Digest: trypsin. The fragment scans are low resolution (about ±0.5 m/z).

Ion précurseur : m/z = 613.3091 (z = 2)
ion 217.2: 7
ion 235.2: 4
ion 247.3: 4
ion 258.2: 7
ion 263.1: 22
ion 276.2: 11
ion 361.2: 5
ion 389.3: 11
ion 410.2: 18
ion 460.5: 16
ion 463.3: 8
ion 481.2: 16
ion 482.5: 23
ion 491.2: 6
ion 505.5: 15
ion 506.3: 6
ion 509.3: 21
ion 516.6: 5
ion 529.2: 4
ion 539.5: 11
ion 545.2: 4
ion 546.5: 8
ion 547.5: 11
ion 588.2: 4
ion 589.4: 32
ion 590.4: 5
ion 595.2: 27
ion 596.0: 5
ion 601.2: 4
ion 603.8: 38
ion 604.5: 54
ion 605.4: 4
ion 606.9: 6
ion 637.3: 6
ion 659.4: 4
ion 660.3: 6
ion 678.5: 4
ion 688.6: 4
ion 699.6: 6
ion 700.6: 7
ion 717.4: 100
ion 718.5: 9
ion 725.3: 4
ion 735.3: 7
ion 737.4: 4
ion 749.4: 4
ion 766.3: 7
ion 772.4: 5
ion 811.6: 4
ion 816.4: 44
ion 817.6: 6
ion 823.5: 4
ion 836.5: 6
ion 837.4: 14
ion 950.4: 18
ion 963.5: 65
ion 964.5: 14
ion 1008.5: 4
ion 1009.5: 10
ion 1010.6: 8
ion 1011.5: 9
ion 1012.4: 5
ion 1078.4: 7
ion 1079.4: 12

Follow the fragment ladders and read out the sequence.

Precursor m/z 613.3091, charge 2+, neutral mass 1224.604 Da.

Beginning at water plus a proton (19.018), read the y ions from the C-terminus:
y2 276.2: +257.2 = a gap that could be A + W, or E + K/Q, or R + T
y3 389.3: +113.1 = L/I
y4 460.5: +71.2 = A
y5 589.4: +128.9 = E
y6 717.4: +128.0 = K/Q
y7 816.4: +99.0 = V
y8 963.5: +147.1 = F
From: last y ion; to: whole peptide (MH+); difference: 262.1 = a gap that could be D + F, or D + M(+15.99), or M + M, or V + Y

From a start of one proton (1.007), the b ions read from the N-terminal end:
b2 263.1: +262.1 = a gap that could be D + F, or D + M(+15.99), or M + M, or V + Y
b3 410.2: +147.1 = F
b4 509.3: +99.1 = V
b5 637.3: +128.0 = K/Q
b6 766.3: +129.0 = E
b7 837.4: +71.1 = A
b8 950.4: +113.0 = L/I
From the final b ion to the whole peptide (MH+ minus water): 257.2 = a gap that could be A + W, or E + K/Q, or R + T

These steps get as far as {262.1}FV(K/Q)EAL{257.2}, leaving the gaps open. Leu and Ile weigh the same, so both are written L.

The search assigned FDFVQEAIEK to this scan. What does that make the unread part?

262.1 Da is FD, whose residues add up to 262.095.
257.2 Da is EK, whose residues add up to 257.138.
Its calculated mass is 1224.603 Da, and the precursor gives 1224.604.

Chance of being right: 99%
Interpreted peaks: 235.2 = a2; 258.2 = y2-H2O; 263.1 = b2; 276.2 = y2; 389.3 = y3; 410.2 = b3; 460.5 = y4; 481.2 = a4; 482.5 = y8++; 491.2 = b4-H2O; 509.3 = b4; 589.4 = y5; 590.4 = y5 13C; 604.5 = parent-H2O++; 637.3 = b5; 717.4 = y6; 718.5 = y6 13C; 749.4 = b6-NH3; 766.3 = b6; 816.4 = y7; 817.6 = y7 13C; 837.4 = b7; 950.4 = b8; 963.5 = y8; 964.5 = y8 13C